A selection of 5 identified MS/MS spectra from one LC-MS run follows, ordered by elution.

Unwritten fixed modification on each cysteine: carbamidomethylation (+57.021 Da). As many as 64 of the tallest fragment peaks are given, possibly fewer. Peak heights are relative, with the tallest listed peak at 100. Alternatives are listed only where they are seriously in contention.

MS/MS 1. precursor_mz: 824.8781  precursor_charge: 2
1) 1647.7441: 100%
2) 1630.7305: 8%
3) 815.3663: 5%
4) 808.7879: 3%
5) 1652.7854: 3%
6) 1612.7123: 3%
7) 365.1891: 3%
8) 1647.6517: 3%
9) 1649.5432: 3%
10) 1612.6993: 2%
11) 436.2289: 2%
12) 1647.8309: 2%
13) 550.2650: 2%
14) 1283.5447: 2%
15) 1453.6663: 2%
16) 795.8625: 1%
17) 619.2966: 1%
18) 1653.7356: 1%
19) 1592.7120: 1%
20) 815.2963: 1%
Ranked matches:
  GHAVANGCYVCAVNR via the M+1 peak (fairly high)
Interpreted peaks:
1) 1647.7441: 100% (parent+)
2) 1630.7305: 8% (none)
3) 815.3663: 5% (parent-H2O++)
4) 808.7879: 3% (none)
5) 1652.7854: 3% (none)
6) 1612.7123: 3% (none)
7) 365.1891: 3% (b4+)
8) 1647.6517: 3% (none)
9) 1649.5432: 3% (none)
10) 1612.6993: 2% (none)
11) 436.2289: 2% (b5+)
12) 1647.8309: 2% (none)
13) 550.2650: 2% (b6+)
14) 1283.5447: 2% (y11+)
15) 1453.6663: 2% (y13+)
16) 795.8625: 1% (y14++)
17) 619.2966: 1% (y5+)
18) 1653.7356: 1% (none)
19) 1592.7120: 1% (none)
20) 815.2963: 1% (none)

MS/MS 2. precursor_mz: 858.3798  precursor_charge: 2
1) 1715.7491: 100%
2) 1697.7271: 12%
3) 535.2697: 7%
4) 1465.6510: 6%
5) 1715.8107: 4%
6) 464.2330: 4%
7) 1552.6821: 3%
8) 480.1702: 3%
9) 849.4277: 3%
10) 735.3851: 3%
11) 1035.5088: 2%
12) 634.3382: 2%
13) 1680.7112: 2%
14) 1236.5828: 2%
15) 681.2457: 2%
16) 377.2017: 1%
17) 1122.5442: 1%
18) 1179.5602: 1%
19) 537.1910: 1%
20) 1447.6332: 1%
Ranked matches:
  YSNDGGSWNTVASTEK (high)
Interpreted peaks:
1) 1715.7491: 100% (parent+)
2) 1697.7271: 12% (none)
3) 535.2697: 7% (y5+)
4) 1465.6510: 6% (y14+)
5) 1715.8107: 4% (none)
6) 464.2330: 4% (y4+)
7) 1552.6821: 3% (y15+)
8) 480.1702: 3% (b4+)
9) 849.4277: 3% (y8+)
10) 735.3851: 3% (y7+)
11) 1035.5088: 2% (y9+)
12) 634.3382: 2% (y6+)
13) 1680.7112: 2% (none)
14) 1236.5828: 2% (y12+)
15) 681.2457: 2% (b7+)
16) 377.2017: 1% (y3+)
17) 1122.5442: 1% (y10+)
18) 1179.5602: 1% (y11+)
19) 537.1910: 1% (b5+)
20) 1447.6332: 1% (y14-H2O+)

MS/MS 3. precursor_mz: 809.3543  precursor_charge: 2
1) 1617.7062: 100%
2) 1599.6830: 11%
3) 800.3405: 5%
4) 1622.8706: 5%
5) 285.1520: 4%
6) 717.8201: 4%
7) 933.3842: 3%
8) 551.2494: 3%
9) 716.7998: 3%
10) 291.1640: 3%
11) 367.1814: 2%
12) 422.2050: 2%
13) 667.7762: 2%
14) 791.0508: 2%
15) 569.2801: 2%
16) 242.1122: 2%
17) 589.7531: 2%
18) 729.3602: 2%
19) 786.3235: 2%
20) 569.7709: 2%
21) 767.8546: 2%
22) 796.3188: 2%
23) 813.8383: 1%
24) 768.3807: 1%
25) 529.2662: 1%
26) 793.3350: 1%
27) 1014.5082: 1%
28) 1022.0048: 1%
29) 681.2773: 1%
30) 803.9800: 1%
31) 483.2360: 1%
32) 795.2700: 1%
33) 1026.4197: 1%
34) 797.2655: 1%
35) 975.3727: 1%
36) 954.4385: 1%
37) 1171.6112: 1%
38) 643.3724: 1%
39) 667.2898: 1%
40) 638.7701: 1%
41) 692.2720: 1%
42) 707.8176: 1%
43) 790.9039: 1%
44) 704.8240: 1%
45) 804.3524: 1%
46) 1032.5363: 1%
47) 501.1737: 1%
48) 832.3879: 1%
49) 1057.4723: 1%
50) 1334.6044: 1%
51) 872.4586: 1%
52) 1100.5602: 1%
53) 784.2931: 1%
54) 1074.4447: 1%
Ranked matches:
  GQVGNTQHMNEMSGK (fairly high)
Interpreted peaks:
1) 1617.7062: 100% (parent+)
2) 1599.6830: 11% (none)
3) 800.3405: 5% (parent-H2O++)
4) 1622.8706: 5% (none)
5) 285.1520: 4% (b3+)
6) 717.8201: 4% (none)
7) 933.3842: 3% (y8+)
8) 551.2494: 3% (y5+)
9) 716.7998: 3% (y13++)
10) 291.1640: 3% (y3+)
11) 367.1814: 2% (none)
12) 422.2050: 2% (y4+)
13) 667.7762: 2% (none)
14) 791.0508: 2% (none)
15) 569.2801: 2% (none)
16) 242.1122: 2% (none)
17) 589.7531: 2% (b11-H2O++)
18) 729.3602: 2% (none)
19) 786.3235: 2% (none)
20) 569.7709: 2% (none)
21) 767.8546: 2% (none)
22) 796.3188: 2% (y7+)
23) 813.8383: 1% (none)
24) 768.3807: 1% (none)
25) 529.2662: 1% (none)
26) 793.3350: 1% (none)
27) 1014.5082: 1% (none)
28) 1022.0048: 1% (none)
29) 681.2773: 1% (none)
30) 803.9800: 1% (none)
31) 483.2360: 1% (none)
32) 795.2700: 1% (none)
33) 1026.4197: 1% (none)
34) 797.2655: 1% (none)
35) 975.3727: 1% (none)
36) 954.4385: 1% (none)
37) 1171.6112: 1% (none)
38) 643.3724: 1% (none)
39) 667.2898: 1% (y12++)
40) 638.7701: 1% (y11++)
41) 692.2720: 1% (none)
42) 707.8176: 1% (y13-H2O++)
43) 790.9039: 1% (none)
44) 704.8240: 1% (none)
45) 804.3524: 1% (none)
46) 1032.5363: 1% (none)
47) 501.1737: 1% (none)
48) 832.3879: 1% (none)
49) 1057.4723: 1% (none)
50) 1334.6044: 1% (none)
51) 872.4586: 1% (none)
52) 1100.5602: 1% (none)
53) 784.2931: 1% (none)
54) 1074.4447: 1% (none)

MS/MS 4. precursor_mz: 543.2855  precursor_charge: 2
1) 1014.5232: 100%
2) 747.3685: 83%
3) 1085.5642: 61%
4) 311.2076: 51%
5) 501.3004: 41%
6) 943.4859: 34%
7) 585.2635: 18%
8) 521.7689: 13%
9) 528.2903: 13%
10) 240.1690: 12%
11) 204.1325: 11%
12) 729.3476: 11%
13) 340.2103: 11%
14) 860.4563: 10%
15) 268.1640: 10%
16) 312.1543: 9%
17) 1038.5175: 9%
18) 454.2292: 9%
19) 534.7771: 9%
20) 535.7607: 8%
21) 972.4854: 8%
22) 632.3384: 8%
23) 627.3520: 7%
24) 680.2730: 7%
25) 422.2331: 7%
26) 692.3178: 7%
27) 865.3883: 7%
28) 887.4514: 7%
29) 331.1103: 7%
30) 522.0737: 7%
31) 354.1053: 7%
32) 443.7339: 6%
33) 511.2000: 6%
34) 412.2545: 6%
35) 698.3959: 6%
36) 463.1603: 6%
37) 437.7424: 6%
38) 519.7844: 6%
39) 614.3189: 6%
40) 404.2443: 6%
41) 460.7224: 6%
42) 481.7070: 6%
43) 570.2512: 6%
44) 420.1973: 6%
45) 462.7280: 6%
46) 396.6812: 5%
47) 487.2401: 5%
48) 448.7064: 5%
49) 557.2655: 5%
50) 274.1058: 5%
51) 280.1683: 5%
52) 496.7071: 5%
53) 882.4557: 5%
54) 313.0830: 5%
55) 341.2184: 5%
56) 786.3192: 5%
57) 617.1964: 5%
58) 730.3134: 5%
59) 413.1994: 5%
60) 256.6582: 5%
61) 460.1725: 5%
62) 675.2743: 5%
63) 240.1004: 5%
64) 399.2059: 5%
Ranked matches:
  AAT(-h2o)LDMPSLGK (fairly high)
Interpreted peaks:
1) 1014.5232: 100% (y10+)
2) 747.3685: 83% (y7+)
3) 1085.5642: 61% (parent+)
4) 311.2076: 51% (none)
5) 501.3004: 41% (y5+)
6) 943.4859: 34% (y9+)
7) 585.2635: 18% (b6+)
8) 521.7689: 13% (none)
9) 528.2903: 13% (none)
10) 240.1690: 12% (none)
11) 204.1325: 11% (y2+)
12) 729.3476: 11% (y7-H2O+)
13) 340.2103: 11% (none)
14) 860.4563: 10% (y8+)
15) 268.1640: 10% (internal-AT(-h2o)L)
16) 312.1543: 9% (internal-T(-h2o)LD)
17) 1038.5175: 9% (none)
18) 454.2292: 9% (b5+)
19) 534.7771: 9% (parent-NH3++)
20) 535.7607: 8% (none)
21) 972.4854: 8% (none)
22) 632.3384: 8% (y6+)
23) 627.3520: 7% (none)
24) 680.2730: 7% (none)
25) 422.2331: 7% (none)
26) 692.3178: 7% (none)
27) 865.3883: 7% (none)
28) 887.4514: 7% (none)
29) 331.1103: 7% (none)
30) 522.0737: 7% (none)
31) 354.1053: 7% (none)
32) 443.7339: 6% (none)
33) 511.2000: 6% (none)
34) 412.2545: 6% (none)
35) 698.3959: 6% (none)
36) 463.1603: 6% (none)
37) 437.7424: 6% (none)
38) 519.7844: 6% (none)
39) 614.3189: 6% (y6-H2O+)
40) 404.2443: 6% (y4+)
41) 460.7224: 6% (none)
42) 481.7070: 6% (none)
43) 570.2512: 6% (none)
44) 420.1973: 6% (none)
45) 462.7280: 6% (none)
46) 396.6812: 5% (none)
47) 487.2401: 5% (none)
48) 448.7064: 5% (none)
49) 557.2655: 5% (none)
50) 274.1058: 5% (none)
51) 280.1683: 5% (none)
52) 496.7071: 5% (none)
53) 882.4557: 5% (none)
54) 313.0830: 5% (none)
55) 341.2184: 5% (none)
56) 786.3192: 5% (none)
57) 617.1964: 5% (none)
58) 730.3134: 5% (none)
59) 413.1994: 5% (none)
60) 256.6582: 5% (none)
61) 460.1725: 5% (none)
62) 675.2743: 5% (none)
63) 240.1004: 5% (none)
64) 399.2059: 5% (none)

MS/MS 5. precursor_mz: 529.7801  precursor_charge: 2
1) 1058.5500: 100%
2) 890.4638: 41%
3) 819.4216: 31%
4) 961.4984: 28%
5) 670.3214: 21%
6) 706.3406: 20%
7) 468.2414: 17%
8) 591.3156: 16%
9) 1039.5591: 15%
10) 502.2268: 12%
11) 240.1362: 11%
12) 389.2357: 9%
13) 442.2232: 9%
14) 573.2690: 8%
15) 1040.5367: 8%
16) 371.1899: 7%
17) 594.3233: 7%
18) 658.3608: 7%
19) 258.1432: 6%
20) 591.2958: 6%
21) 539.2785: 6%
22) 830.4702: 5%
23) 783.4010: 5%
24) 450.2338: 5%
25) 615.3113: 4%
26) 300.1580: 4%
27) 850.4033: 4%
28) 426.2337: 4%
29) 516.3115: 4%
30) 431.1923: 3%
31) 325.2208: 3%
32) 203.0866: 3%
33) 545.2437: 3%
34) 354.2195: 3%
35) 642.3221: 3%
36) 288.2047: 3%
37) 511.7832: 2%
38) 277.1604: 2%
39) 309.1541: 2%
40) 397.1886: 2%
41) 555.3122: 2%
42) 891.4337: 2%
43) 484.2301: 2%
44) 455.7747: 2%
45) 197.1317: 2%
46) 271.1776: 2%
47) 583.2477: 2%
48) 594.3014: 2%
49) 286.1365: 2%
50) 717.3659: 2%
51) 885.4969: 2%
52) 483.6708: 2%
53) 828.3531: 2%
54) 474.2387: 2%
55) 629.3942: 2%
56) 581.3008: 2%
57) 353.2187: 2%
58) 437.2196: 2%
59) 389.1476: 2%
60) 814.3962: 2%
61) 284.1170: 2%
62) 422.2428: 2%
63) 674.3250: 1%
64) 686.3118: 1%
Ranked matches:
  PAALDAMIEK (high)
Interpreted peaks:
1) 1058.5500: 100% (parent+)
2) 890.4638: 41% (y8+)
3) 819.4216: 31% (y7+)
4) 961.4984: 28% (y9+)
5) 670.3214: 21% (b7+)
6) 706.3406: 20% (y6+)
7) 468.2414: 17% (b5+)
8) 591.3156: 16% (y5+)
9) 1039.5591: 15% (none)
10) 502.2268: 12% (none)
11) 240.1362: 11% (b3+)
12) 389.2357: 9% (y3+)
13) 442.2232: 9% (none)
14) 573.2690: 8% (none)
15) 1040.5367: 8% (none)
16) 371.1899: 7% (internal-AALD)
17) 594.3233: 7% (none)
18) 658.3608: 7% (none)
19) 258.1432: 6% (y2-H2O+)
20) 591.2958: 6% (none)
21) 539.2785: 6% (b6+)
22) 830.4702: 5% (none)
23) 783.4010: 5% (b8+)
24) 450.2338: 5% (b5-H2O+)
25) 615.3113: 4% (none)
26) 300.1580: 4% (none)
27) 850.4033: 4% (none)
28) 426.2337: 4% (none)
29) 516.3115: 4% (none)
30) 431.1923: 3% (internal-LDAM)
31) 325.2208: 3% (a4+)
32) 203.0866: 3% (none)
33) 545.2437: 3% (none)
34) 354.2195: 3% (none)
35) 642.3221: 3% (a7+)
36) 288.2047: 3% (none)
37) 511.7832: 2% (none)
38) 277.1604: 2% (none)
39) 309.1541: 2% (none)
40) 397.1886: 2% (none)
41) 555.3122: 2% (none)
42) 891.4337: 2% (none)
43) 484.2301: 2% (none)
44) 455.7747: 2% (none)
45) 197.1317: 2% (none)
46) 271.1776: 2% (none)
47) 583.2477: 2% (none)
48) 594.3014: 2% (none)
49) 286.1365: 2% (none)
50) 717.3659: 2% (none)
51) 885.4969: 2% (none)
52) 483.6708: 2% (none)
53) 828.3531: 2% (none)
54) 474.2387: 2% (none)
55) 629.3942: 2% (none)
56) 581.3008: 2% (none)
57) 353.2187: 2% (b4+)
58) 437.2196: 2% (y8-NH3++)
59) 389.1476: 2% (none)
60) 814.3962: 2% (none)
61) 284.1170: 2% (none)
62) 422.2428: 2% (none)
63) 674.3250: 1% (none)
64) 686.3118: 1% (none)

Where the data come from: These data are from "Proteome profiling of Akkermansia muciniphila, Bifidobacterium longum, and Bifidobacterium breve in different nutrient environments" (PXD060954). Taxon: Akkermansia muciniphila ATCC BAA-835. Sample conditions: strain: ATCC BAA-835; treatment: monoculture; medium: BHI base medium; material: cell pellet; time: 24 h. The sample was digested using trypsin. For these measurements the instrument was timsTOF Pro.